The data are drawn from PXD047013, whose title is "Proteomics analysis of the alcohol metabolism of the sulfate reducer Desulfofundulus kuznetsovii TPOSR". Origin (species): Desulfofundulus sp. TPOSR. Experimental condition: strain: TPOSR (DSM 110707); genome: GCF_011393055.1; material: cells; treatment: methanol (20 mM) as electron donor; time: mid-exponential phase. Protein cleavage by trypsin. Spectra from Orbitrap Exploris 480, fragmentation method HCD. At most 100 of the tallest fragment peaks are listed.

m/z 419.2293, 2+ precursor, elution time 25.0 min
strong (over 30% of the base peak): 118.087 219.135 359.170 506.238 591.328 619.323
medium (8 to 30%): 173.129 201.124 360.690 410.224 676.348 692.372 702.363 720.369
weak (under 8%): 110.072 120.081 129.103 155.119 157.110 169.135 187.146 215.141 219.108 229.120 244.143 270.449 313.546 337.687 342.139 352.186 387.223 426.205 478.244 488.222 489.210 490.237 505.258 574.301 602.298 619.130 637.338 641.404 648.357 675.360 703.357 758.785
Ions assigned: {"118.087": "y1 +V", "219.135": "y2 +T", "244.143": "b2 +RS", "359.170": "b3 +D", "506.238": "b4 +F", "619.323": "b5 +I", "720.369": "b6 +T", "360.690": "b6 2+", "201.124": "y2-H2O", "342.139": "b3-NH3", "488.222": "b4-H2O", "489.210": "b4-NH3", "602.298": "b5-NH3", "702.363": "b6-H2O", "478.244": "a4", "591.328": "a5", "692.372": "a6", "410.224": "precursor-H2O 2+", "187.146": "int(IT-CO)", "215.141": "int(IT)", "120.081": "F immonium"}
Best hit: RSDFITV
P(correct): 98%
Also possible: -
Modifications: none
Molecular formula: C37H60N10O12
Calculated mass: 836.4392 Da
Precursor mass error: +5.8 ppm
Cleavages seen: 5 of 6
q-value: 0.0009
Order not shown by the fragments: R1-S2